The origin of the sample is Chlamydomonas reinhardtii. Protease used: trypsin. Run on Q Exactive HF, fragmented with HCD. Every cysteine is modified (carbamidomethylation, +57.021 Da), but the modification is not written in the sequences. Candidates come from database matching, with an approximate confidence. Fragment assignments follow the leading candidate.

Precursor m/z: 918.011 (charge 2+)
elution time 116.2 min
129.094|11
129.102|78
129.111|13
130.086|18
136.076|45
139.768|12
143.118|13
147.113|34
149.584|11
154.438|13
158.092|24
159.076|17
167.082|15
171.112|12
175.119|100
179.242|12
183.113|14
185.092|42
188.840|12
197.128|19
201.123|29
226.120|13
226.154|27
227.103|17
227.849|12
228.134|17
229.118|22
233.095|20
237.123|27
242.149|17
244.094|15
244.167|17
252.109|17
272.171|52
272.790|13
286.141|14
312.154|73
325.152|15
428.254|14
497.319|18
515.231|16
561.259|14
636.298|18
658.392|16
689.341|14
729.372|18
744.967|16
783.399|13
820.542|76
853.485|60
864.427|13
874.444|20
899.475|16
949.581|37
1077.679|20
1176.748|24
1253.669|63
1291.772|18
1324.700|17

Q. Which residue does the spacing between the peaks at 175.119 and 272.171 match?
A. The gap comes to 97.052. The residue that fits is proline (P), residue mass 97.053.

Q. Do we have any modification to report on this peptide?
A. No, nothing to report.

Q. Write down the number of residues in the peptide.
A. It has 16 residues.

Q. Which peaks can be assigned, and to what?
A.
175.119  y1 +R
272.171  y2 +P
497.319  y4 +PK
820.542  y7 +PIL
949.581  y8 +E
1077.679  y9 +K
1176.748  y10 +V
1291.772  y11 +D
853.485  y15^2
158.092  y1-NH3
233.095  a2
312.154  PVD internal

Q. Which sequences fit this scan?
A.
1) EMSPVDVKEPILPKPR: firm, 99%

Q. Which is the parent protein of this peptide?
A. RIB72 protein (CHLRE_02g091700v5, Q8LKK4), residues 389 to 404.